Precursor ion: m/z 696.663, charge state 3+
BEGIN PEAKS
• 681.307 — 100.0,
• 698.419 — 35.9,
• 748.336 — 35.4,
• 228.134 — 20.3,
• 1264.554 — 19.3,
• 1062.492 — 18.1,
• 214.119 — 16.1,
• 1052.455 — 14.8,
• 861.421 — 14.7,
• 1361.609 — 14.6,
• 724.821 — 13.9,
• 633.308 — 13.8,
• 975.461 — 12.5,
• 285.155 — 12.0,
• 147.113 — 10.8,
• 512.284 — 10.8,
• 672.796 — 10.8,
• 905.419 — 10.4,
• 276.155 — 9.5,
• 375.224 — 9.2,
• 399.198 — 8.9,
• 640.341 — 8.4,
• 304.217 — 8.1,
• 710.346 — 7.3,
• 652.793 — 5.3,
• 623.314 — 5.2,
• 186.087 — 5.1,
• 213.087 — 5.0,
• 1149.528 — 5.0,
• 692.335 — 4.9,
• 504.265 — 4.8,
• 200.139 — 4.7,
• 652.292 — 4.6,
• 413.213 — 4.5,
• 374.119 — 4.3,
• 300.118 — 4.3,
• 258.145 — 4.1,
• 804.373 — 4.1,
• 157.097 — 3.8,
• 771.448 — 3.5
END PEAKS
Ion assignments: 147.113 y(1)+ +K; 276.155 y(2)+ +E; 375.224 y(3)+ +V; 504.265 y(4)+ +E; 633.308 y(5)+ +E; 748.336 y(6)+ +D; 861.421 y(7)+ +I; 975.461 y(8)+ +N; 1062.492 y(9)+ +S; 1149.528 y(10)+ +S; 1264.554 y(11)+ +N(+0.98); 1361.609 y(12)+ +P; 681.307 y(12)++; 724.821 y(13)++ +S; 214.119 b(2)+ +VN; 285.155 b(3)+ +A; 399.198 b(4)+ +N; 512.284 b(5)+ +I; 640.341 b(7)+ +GA; 258.145 y(2)-H2O+; 672.796 y(12)-NH3++; 623.314 b(7)-NH3+; 710.346 b(8)-NH3+; 186.087 internal NA; 200.139 internal NI-CO; 213.087 internal PN(+0.98); 228.134 internal NI; 300.118 internal SPN(+0.98); 374.119 internal DEE; 413.213 internal NANI
Best hit: VNANIGASPN(+0.98)SSNIDEEVEK
Est. probability: 0.99
Chemical formula: C85H138N24O37 | Matched intensity: 81% | Bonds covered: 17 of 19 | Species: Synechocystis sp. | Residues the ladder does not order: V1-N2, G6-A7

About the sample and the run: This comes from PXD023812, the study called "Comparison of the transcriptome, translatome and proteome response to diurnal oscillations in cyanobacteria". Derived from Synechocystis sp. PCC 6803 substr. GT-I. Sample details: strain: PCC 6803 substrain GT-I; material: cells; medium: BG-11; setting: turbidostat photobioreactor, artificial day-night light regime, 7% CO2. Protein digestion was performed with trypsin. Fragmentation by HCD; spectra measured on Q Exactive HF.